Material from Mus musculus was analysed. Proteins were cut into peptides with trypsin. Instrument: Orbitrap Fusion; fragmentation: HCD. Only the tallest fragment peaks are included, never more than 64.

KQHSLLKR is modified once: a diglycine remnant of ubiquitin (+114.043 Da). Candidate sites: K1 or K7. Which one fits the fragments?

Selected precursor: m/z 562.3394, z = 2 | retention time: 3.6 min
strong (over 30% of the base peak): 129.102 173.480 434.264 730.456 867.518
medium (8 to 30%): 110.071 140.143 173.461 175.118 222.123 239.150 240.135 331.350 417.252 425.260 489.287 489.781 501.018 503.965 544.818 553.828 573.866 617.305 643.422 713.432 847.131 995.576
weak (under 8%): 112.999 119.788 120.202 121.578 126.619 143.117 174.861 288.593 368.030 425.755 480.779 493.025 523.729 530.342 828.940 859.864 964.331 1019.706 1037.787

A modification at K7 accounts for y6^2 at 434.264, y5 at 730.456 and y6 at 867.518, whereas one at K1 does not. The modification is assigned to K7: KQHSLLK[GG]R.

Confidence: 99%
Peak assignments: 867.518 (y6); 730.456 (y5); 434.264 (y6^2); 995.576 (y7); 489.287 (y7-18^2); 489.781 (y7-17^2); 553.828 (parent-17^2); 643.422 (y4); 239.150 (b2-18); 425.260 (y6-18^2); 240.135 (b2-17); 175.118 (y1); 417.252 (y2); 713.432 (y5-17); 110.071 (Imm-H); 530.342 (y3); 425.755 (y6-17^2)